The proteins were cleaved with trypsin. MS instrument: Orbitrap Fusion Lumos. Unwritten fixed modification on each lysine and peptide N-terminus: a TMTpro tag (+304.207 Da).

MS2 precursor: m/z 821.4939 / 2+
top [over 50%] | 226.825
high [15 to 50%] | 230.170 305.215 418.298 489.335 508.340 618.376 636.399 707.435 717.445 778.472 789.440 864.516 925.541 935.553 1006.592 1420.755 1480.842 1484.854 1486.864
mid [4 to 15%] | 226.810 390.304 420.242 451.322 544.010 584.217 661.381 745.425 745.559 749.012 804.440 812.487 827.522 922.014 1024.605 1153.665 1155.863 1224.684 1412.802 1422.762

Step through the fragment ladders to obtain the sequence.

A precursor at m/z 821.4939 with charge 2+ means a neutral mass of 1640.973 Da.

We read the y series from the C-terminus, starting from water plus a proton (19.018):
y1 451.322: +432.304 = K(+304.21)
y2 508.340: +57.018 = G
y3 636.399: +128.059 = Q
y4 707.435: +71.036 = A
y5 778.472: +71.037 = A
y6 925.541: +147.069 = F
y7 1024.605: +99.064 = V
y8 1153.665: +129.060 = E
y9 1224.684: +71.019 = A
From the final y ion to the full peptide (MH+): 417.30 = L/I with the terminal +304.21

The b series is read from the N-terminus and starts from a proton (1.007):
b1 418.298: +417.291 = L/I with the terminal +304.21
b2 489.335: +71.037 = A
b3 618.376: +129.041 = E
b4 717.445: +99.069 = V
b5 864.516: +147.071 = F
b6 935.553: +71.037 = A
b7 1006.592: +71.039 = A
From the last b ion up to MH+ less water: 617.38 = a gap that this step does not resolve

Peptide matched to the spectrum: LAEVFAAQGK, computed mass 1640.975 Da. The mass differences alone cannot distinguish L from I.

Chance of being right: 99%
Ion assignments: {"y1": 451.322, "y2": 508.340, "y3": 636.399, "y4": 707.435, "y5": 778.472, "y6": 925.541, "y7": 1024.605, "y8": 1153.665, "y9": 1224.684, "b1": 418.298, "b2": 489.335, "b3": 618.376, "b4": 717.445, "b5": 864.516, "b6": 935.553, "b7": 1006.592, "a1": 390.304, "precursor-H2O^2": 812.487, "intact tag": 305.215}